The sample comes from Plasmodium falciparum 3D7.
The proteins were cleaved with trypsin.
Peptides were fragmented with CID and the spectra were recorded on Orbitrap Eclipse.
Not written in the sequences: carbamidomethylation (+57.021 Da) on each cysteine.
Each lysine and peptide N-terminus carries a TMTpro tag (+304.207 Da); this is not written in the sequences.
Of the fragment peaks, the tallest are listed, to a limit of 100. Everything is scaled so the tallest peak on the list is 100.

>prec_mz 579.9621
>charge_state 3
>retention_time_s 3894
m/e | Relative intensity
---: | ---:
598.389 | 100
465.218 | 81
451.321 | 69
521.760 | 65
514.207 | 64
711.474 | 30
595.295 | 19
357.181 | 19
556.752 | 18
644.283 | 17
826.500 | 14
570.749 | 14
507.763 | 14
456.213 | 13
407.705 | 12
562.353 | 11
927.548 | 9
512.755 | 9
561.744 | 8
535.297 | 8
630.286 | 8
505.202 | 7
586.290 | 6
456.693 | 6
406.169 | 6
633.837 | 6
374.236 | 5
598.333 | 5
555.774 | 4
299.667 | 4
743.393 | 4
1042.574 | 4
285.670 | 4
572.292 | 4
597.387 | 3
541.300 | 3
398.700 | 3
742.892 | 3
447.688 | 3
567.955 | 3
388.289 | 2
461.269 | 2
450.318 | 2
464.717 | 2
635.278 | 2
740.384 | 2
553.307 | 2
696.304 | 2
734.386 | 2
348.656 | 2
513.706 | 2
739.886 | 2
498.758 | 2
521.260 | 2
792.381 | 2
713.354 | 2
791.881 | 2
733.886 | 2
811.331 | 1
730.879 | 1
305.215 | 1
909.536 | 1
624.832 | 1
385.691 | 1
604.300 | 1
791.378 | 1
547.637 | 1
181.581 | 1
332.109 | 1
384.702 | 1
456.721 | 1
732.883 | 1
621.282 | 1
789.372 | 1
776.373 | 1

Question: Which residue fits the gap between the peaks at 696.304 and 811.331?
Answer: Gap of 115.027 observed, consistent with residue mass 115.027 for aspartate (D).

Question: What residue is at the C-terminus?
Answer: Lysine, symbol K.

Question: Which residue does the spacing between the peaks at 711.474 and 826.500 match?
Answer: Observed 115.026, residue mass 115.027, matched to aspartate (D).

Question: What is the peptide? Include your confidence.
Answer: S[+79.9663]SHDTDLFK
How sure: strong, 90%
Not ruled out: SS[+79.9663]HDTDLFK [very weak, 5%]
The site of the modification is ambiguous.

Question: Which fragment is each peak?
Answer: [(299.667, "b3-H3PO4++"), (305.215, "tag ion"), (332.109, "DTD internal"), (348.656, "b3++"), (357.181, "b4-H3PO4++"), (406.169, "b4++"), (407.705, "b5-H3PO4++"), (447.688, "b5-H2O++"), (451.321, "y1"), (456.693, "b5++"), (461.269, "b2-H3PO4"), (465.218, "b6-H3PO4++"), (505.202, "b6-H2O++"), (514.207, "b6++"), (521.760, "b7-H3PO4++"), (561.744, "b7-H2O++"), (570.749, "b7++"), (595.295, "b8-H3PO4++"), (598.333, "b3-H3PO4"), (598.389, "y2"), (624.832, "y8-H2O++"), (633.837, "y8++"), (635.278, "b8-H2O++"), (644.283, "b8++"), (696.304, "b3"), (711.474, "y3"), (713.354, "b4-H3PO4"), (811.331, "b4"), (826.500, "y4"), (909.536, "y5-H2O"), (927.548, "y5"), (1042.574, "y6")]

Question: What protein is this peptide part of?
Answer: ATPase AAA-type core domain-containing protein (PF3D7_0313400, O77339), residues 699 to 707.

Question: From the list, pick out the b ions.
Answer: b3, b4, b5, b6, b7 and b8.

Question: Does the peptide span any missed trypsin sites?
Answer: None were missed.